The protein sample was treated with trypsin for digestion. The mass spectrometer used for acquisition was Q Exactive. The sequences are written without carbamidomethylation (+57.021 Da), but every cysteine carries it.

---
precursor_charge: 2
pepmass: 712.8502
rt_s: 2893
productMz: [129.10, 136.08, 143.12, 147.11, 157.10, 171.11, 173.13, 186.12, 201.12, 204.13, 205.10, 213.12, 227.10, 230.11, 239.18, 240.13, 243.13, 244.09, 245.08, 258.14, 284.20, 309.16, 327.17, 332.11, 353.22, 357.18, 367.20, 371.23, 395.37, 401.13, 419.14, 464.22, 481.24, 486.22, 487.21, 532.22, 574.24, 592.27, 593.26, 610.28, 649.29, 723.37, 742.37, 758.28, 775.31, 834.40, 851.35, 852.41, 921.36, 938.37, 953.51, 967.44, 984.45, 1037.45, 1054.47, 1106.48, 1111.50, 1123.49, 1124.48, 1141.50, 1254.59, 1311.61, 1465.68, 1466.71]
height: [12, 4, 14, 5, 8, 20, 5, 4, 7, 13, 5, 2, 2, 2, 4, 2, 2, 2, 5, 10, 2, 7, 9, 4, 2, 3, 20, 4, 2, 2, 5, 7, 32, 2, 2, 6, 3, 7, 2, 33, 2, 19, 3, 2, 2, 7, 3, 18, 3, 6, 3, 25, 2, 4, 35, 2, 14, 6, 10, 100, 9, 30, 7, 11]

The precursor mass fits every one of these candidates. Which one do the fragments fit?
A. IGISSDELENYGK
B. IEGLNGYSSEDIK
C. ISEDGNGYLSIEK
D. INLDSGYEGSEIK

IGISSDELENYGK, option A. In terms of matched b and y ions, the counts are 15 for A, 4 for B, 3 for C and 2 for D.

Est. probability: 99%
What each peak is: 1141.50 [y10] | 1054.47 [y9] | 610.28 [y5] | 481.24 [y4] | 1311.61 [y12] | 967.44 [y8] | 171.11 [b2] | 367.20 [y3] | 723.37 [y6] | 852.41 [y7] | 143.12 [a2] | 204.13 [y2] | 129.10 [y1-H2O] | 258.14 [int GIS] | 1124.48 [y10-NH3] | 1254.59 [y11] | 834.40 [y7-H2O] | 592.27 [y5-H2O] | 201.12 [int IS] | 464.22 [y4-NH3] | 1123.49 [y10-H2O] | 245.08 [int DE] | 173.13 [int IS-CO] | 419.14 [int SSDE] | 147.11 [y1] | 371.23 [b4] | 186.12 [y2-H2O] | 136.08 [immonium Y] | 332.11 [int SDE] | 1037.45 [y9-NH3] | 357.18 [int LEN] | 243.13 [int EL] | 486.22 [int ELEN] | 240.13 [int GIS-H2O] | 593.26 [y5-NH3] | 284.20 [b3] | 353.22 [b4-H2O] | 244.09 [int EN] | 487.21 [int DELE]